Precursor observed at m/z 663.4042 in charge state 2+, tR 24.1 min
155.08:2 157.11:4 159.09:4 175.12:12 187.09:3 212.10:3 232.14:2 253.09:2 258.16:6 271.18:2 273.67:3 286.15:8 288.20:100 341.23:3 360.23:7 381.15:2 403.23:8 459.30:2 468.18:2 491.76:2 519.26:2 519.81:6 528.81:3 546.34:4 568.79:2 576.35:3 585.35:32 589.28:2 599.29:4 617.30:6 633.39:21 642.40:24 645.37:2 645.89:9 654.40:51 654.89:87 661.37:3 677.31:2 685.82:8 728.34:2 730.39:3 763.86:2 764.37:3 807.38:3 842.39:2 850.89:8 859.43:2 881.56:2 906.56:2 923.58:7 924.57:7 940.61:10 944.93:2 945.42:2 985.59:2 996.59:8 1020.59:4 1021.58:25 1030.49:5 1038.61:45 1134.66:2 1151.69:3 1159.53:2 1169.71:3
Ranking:
1) ALRALRLEDLR: 90%
PTMs: none
Molecular formula: C57H104N20O16
Precursor mass error: -0.1 ppm
Bond coverage: 4 of 10
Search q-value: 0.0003
Measured neutral mass: 1324.794 Da
Interpreted peaks: 157.11 (y1-18) | 175.12 (y1) | 271.18 (y2-17) | 288.20 (y2) | 341.23 (b3) | 403.23 (y3) | 519.81 (b9(2+)) | 576.35 (b10(2+)) | 654.40 (precursor-18(2+)) | 654.89 (precursor-17(2+)) | 906.56 (b8-17) | 923.58 (b8) | 985.59 (y8) | 1020.59 (b9-18) | 1021.58 (b9-17) | 1038.61 (b9) | 1134.66 (b10-17) | 1151.69 (b10)

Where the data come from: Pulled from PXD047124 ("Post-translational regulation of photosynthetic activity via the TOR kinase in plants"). Source species: Nicotiana benthamiana. Sample details: material: leaf; treatment: vehicle (DMSO). Protease for the digest: trypsin. Instrument: Q Exactive, HCD.